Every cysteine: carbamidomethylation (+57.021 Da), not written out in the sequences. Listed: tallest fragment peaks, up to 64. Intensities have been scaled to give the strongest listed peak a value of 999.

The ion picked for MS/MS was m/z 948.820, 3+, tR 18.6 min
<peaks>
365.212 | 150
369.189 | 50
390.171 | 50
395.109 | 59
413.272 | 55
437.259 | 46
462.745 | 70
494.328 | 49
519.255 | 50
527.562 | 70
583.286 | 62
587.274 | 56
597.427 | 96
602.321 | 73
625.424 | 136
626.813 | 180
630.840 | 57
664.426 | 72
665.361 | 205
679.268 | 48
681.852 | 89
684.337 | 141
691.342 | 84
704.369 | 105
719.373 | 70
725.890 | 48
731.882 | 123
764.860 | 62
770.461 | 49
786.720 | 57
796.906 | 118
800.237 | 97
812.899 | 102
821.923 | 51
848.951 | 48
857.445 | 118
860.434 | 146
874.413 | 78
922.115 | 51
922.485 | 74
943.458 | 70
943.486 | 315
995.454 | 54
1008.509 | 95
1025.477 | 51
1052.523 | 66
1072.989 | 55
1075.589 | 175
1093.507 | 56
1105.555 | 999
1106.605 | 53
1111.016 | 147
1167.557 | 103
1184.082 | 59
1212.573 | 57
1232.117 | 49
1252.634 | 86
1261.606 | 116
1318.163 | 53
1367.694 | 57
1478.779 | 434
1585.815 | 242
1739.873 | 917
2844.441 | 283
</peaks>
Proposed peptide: no confident match
Observed mass: 2843.438 Da

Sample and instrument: The specimen is from Homo sapiens. Digestion: trypsin. Precursors were fragmented using CID; instrument: timsTOF Pro.